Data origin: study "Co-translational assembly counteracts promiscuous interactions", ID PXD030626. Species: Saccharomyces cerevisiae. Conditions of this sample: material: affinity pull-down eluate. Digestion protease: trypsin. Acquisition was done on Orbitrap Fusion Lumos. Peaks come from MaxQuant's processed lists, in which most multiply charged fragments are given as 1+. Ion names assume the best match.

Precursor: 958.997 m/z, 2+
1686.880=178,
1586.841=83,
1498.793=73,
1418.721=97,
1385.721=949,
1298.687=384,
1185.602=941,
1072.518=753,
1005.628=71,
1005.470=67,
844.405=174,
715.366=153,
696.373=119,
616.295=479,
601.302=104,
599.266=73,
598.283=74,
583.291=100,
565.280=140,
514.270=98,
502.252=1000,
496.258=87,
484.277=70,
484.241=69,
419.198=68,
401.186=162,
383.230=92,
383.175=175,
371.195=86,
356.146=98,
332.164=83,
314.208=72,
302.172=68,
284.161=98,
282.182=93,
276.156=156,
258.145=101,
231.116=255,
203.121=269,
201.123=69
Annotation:
502.252  y4+
1385.721  y12+
1185.602  y10+
1072.518  y9+
616.295  y5+
1298.687  y11+
203.121  a2+
231.116  b2+
1686.880  y15+
844.405  y7+
401.186  b4-H2O+
276.156  y2+
715.366  y6+
601.302  b6-H2O+
258.145  y2-H2O+
514.270  b5-H2O+
284.161  int(TSI-H2O)
356.146  int(PEE)
332.164  b3+
598.283  y5-H2O+
1498.793  y13+
599.266  y5-NH3+
314.208  int(ISI)
484.241  y4-H2O+
201.123  int(SI)
302.172  int(TSI)
419.198  b4+
Top candidate: VMTSISILLDEVNPEEK [99%]
Elemental formula: C83H141N19O30S | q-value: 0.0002 | Protein: Coatomer subunit beta (SEC26, P41810) | Stretches of unproven order: V1-M2, L9-D10, P14-E15, E16-K17